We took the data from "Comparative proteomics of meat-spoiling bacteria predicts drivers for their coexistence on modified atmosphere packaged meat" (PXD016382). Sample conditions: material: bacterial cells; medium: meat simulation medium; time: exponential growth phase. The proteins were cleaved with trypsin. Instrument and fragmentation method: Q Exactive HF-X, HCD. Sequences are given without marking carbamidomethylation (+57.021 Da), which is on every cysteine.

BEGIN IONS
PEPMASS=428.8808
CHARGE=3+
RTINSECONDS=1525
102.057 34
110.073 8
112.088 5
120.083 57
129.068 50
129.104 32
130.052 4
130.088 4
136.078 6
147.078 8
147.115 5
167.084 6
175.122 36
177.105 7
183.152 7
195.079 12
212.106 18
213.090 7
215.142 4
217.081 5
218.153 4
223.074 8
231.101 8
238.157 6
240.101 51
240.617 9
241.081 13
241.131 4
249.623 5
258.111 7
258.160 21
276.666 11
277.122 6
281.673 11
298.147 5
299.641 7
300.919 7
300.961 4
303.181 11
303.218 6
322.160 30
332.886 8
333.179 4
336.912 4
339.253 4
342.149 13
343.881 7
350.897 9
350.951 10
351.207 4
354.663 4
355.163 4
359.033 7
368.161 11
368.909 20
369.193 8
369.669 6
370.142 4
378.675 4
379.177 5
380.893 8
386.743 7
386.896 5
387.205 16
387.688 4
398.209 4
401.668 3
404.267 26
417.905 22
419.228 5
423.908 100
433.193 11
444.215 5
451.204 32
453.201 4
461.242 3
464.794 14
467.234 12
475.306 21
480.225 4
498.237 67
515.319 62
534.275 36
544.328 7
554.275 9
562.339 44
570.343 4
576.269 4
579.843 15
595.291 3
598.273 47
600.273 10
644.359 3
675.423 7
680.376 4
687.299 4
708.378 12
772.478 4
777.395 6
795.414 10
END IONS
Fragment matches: y2 +KA 218.153 | y3 +D 333.179 | y4 +Q 461.242 | y5 +D 576.269 | b2 +TE 231.101 | b3 +H 368.161 | b4 +V 467.234 | y4-NH3 444.215 | y6-H2O 687.299 | b2-H2O 213.090 | imm(E) 102.057 | imm(H) 110.073
Peptide call: TEHVIEDQDKA 90%
Matched intensity: 8%
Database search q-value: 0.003
Species: Brochothrix thermosphacta
Measured neutral mass: 1283.621 Da
Peptide ends: one end was not made by the enzyme
Order not fixed by the main ion series: T1-E2, I5-E6, K10-A11